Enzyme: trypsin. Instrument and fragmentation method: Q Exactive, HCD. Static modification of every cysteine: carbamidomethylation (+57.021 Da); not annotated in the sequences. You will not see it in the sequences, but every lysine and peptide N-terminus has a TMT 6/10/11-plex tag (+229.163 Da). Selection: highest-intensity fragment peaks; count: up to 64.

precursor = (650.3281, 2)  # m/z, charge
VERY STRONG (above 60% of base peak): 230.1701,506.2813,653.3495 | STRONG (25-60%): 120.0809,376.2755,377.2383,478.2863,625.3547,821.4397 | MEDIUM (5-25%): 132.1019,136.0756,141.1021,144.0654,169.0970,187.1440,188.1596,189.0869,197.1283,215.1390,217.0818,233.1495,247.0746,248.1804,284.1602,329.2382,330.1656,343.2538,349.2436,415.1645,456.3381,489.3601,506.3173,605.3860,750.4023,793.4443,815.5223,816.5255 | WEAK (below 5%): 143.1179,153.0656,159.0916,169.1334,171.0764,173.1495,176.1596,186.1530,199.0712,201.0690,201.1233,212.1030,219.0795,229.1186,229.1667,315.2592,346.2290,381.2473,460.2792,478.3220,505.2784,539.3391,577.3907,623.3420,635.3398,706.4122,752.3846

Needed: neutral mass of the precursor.
Applying (m/z − 1.00728) × 2 yields 1298.642 Da.

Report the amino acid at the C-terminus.
L/I (leucine or isoleucine).

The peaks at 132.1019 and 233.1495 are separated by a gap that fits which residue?
Gap 101.0476: threonine (T), residue mass 101.0477.

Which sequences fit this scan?
FEFPAMDTL - secure

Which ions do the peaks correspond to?
- imm. F, 120.08
- y1, 132.10
- internal PA-CO, 141.10
- internal PA, 169.10
- internal DT-CO, 189.09
- internal DT-H2O, 199.07
- y2-H2O, 215.14
- internal DT, 217.08
- internal MD-CO, 219.08
- cleaved tag, 230.17
- y2, 233.15
- internal MD, 247.07
- y3-H2O, 330.17
- a1, 349.24
- b1, 377.24
- internal PAMD, 415.16
- a2, 478.29
- b2, 506.28
- a3, 625.35
- b3-H2O, 635.34
- b3, 653.35
- b4, 750.40
- a5, 793.44
- b5, 821.44

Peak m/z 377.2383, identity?
The peak at m/z 377.2383 is the ion b1, which here means the first residue (F), charge 1+.

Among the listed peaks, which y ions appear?
y1 and y2.

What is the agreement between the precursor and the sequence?
The calculated m/z comes out at 650.3283, for an error of -0.2 ppm.